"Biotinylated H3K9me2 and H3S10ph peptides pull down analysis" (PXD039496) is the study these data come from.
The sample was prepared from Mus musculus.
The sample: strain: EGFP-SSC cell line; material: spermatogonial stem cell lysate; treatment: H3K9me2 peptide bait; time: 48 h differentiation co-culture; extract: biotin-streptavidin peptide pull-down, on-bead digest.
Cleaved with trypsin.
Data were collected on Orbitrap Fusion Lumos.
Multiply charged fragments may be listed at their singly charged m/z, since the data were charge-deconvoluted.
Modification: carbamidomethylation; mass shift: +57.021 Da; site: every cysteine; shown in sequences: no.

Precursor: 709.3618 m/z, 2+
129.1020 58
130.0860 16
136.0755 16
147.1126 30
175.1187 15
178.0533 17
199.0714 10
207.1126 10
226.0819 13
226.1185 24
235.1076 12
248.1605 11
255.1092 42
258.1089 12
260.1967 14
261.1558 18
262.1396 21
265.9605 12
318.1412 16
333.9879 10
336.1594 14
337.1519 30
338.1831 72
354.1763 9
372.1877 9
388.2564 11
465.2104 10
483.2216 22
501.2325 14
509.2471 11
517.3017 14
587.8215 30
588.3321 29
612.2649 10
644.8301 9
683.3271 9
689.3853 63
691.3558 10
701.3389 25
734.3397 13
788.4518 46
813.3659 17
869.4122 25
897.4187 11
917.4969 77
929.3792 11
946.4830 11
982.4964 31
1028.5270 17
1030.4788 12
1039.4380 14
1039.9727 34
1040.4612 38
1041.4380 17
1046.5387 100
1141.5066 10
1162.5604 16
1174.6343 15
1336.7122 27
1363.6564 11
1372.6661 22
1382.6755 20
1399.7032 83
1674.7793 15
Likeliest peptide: ENKEEVTAEQLK
P(correct): 99%
Mods: none | Chemical formula: C59H100N16O24 | Theoretical neutral mass: 1416.7096 Da | Mass error: -0.4 ppm | Matched intensity: 43% | Protein: Probable U3 small nucleolar RNA-associated protein 11 (Utp11, Q9CZJ1) | Protein positions: 84-95 | Observed mass: 1416.709 Da
Peak annotations: 129.1020 is y1-H2O | 130.0860 is y1-NH3 | 147.1126 is y1 | 226.0819 is b2-H2O | 260.1967 is y2 | 354.1763 is b3-H2O | 372.1877 is b3 | 388.2564 is y3 | 483.2216 is b4-H2O | 501.2325 is b4 | 517.3017 is y4 | 587.8215 is y10++ | 588.3321 is y5 | 612.2649 is b5-H2O | 689.3853 is y6 | 788.4518 is y7 | 813.3659 is b7-NH3 | 917.4969 is y8 | 1028.5270 is y9-H2O | 1030.4788 is b9 | 1046.5387 is y9 | 1141.5066 is b10-NH3 | 1174.6343 is y10